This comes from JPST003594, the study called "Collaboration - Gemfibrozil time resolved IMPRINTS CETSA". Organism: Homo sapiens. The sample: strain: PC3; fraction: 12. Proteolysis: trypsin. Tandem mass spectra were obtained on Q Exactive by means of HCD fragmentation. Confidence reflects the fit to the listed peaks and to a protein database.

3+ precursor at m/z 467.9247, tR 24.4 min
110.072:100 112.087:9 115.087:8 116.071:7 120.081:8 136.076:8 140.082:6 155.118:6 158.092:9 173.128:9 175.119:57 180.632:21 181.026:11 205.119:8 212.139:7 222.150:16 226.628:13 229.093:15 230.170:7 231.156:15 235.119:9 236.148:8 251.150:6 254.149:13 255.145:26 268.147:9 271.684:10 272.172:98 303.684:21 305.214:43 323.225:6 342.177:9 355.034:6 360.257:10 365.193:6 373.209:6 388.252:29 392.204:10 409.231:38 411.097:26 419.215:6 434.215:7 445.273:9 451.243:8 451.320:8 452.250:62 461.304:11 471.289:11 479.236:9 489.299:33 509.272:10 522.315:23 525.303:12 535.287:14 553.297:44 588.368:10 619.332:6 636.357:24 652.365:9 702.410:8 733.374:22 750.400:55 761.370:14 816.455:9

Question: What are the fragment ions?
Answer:
y1 +R	175.119
y2 +P	272.172
y3 +H	409.231
y3++	205.119
y4 +L	522.315
y5 +N	636.357
y6 +N	750.400
b1 +(tmtpro)-M(ox)	452.250
b2 +T	553.297
b3 +V	652.365
y1-NH3	158.092
y2-NH3	255.145
y3-NH3	392.204
y5-NH3	619.332
y6-NH3	733.374
b2-CH4SO	489.299
b2-H2O	535.287
b3-CH4SO	588.368
b4-CH4SO	702.410
b5-CH4SO	816.455
a2	525.303
int(NN)	229.093
int(HP)	235.119
int(LH)	251.150
int(NNL)	342.177
int(NLH)	365.193
int(NNLH)	479.236
H immonium	110.072
R-NH3 immonium	112.087
whole tag	305.214

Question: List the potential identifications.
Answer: (tmtpro)-M(ox)TVNNLHPR - 99%

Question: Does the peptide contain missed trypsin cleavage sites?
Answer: No, none.

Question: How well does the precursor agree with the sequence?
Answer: Taking 467.9246 as the calculated m/z, the error equals +0.3 ppm.

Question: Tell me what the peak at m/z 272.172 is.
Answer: The identity of the m/z 272.172 peak is y2: the last 2 residues (PR), charge 1+.

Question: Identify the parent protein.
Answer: Polymerase delta-interacting protein 3 (POLDIP3, Q9BY77), residues 282 to 290.